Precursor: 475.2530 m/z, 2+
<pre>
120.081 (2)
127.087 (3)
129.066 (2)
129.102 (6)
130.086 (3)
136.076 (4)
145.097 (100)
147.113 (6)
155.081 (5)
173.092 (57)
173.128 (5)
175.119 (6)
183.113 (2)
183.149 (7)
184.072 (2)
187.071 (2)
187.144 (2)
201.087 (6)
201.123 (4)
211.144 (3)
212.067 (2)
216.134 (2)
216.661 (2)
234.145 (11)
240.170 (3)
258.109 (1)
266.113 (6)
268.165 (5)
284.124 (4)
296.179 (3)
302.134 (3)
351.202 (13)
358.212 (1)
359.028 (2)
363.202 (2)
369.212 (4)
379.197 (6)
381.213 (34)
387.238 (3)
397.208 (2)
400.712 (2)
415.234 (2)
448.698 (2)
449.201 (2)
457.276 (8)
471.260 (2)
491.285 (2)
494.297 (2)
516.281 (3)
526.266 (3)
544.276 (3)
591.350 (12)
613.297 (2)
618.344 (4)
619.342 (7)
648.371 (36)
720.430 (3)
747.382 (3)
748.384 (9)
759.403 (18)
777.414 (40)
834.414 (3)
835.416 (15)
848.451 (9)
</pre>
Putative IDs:
#1 TAEGPIFSK, confident, 99%
Modified residues: none | Elemental formula: C43H68N10O14 | Theoretical neutral mass: 948.4916 Da | Precursor mass error: -0.2 ppm | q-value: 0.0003 | Residues whose order the peaks leave open: none
Explained peaks: immonium F (120.081), y1-H2O (129.102), y1-NH3 (130.086), a2 (145.097), y1 (147.113), b2-H2O (155.081), b2 (173.092), internal-PI-CO (183.149), internal-EG (187.071), internal-AE (201.087), internal-PI (211.144), y2-H2O (216.134), y2 (234.145), internal-AEG (258.109), internal-GPI (268.165), b3-H2O (284.124), y5++ (296.179), b3 (302.134), internal-PIF (358.212), y3-H2O (363.202), y3 (381.213), internal-EGPI (397.208), internal-GPIF (415.234), y4 (494.297), y5 (591.350), y6 (648.371), y7-H2O (759.403), y7 (777.414), y8 (848.451)

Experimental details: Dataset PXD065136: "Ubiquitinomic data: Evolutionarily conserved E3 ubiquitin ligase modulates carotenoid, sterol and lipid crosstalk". Sample origin: Phaffia rhodozyma. Proteins were extracted from 12 h cultures in urea buffer, alkylated with iodoacetamide, digested with trypsin and desalted on C18. K-ε-GG peptides were enriched by antibody. Analysis used nanoLC C18 on a Q Exactive HF-X in positive mode, DDA top20 with HCD. Recorded for this sample: strain: CBS 6938; material: cells; time: 12 h culture; extract: K-ε-GG ubiquitin remnant peptide enrichment. Digestion protease: trypsin. Peptides were fragmented with HCD and the spectra were recorded on Q Exactive HF-X.